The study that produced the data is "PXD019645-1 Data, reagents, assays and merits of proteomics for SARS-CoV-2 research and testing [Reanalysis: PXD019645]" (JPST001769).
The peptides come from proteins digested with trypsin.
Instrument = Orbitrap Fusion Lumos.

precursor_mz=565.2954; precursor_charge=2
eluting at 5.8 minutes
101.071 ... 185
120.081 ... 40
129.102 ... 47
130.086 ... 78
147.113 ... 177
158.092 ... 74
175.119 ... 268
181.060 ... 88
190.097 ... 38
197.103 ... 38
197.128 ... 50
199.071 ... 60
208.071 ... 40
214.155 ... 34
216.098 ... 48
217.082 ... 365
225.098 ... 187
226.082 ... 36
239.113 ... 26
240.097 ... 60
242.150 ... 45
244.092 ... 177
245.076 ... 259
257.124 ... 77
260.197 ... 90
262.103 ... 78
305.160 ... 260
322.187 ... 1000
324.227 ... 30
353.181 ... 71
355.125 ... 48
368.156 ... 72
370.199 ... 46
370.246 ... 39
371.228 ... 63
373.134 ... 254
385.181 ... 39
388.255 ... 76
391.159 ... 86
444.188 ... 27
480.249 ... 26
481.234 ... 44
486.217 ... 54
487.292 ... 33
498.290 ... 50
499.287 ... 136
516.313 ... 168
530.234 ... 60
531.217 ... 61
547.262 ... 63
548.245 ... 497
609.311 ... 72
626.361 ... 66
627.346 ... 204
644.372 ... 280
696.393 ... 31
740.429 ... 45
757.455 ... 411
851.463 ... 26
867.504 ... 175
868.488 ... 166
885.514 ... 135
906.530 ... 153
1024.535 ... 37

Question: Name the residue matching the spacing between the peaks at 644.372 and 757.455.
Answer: Between the peaks lies a gap of 113.083, matching leucine or isoleucine (L/I), for which the residue mass is 113.084.

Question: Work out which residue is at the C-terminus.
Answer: R (arginine).

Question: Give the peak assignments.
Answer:
Q immonium	101.071
y1-NH3	158.092
y1	175.119
a2	216.098
b2-H2O	226.082
b2	244.092
b3-H2O	355.125
b3	373.134
b4	486.217
y4-NH3	499.287
y4	516.313
y5-H2O	626.361
y5-NH3	627.346
y5	644.372
y6-NH3	740.429
y6	757.455
y7-H2O	868.488

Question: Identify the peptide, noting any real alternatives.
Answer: ENEIQDLLR, 0.99

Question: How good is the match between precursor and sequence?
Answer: Referenced to the computed m/z of 565.2960, the error is -1.1 ppm.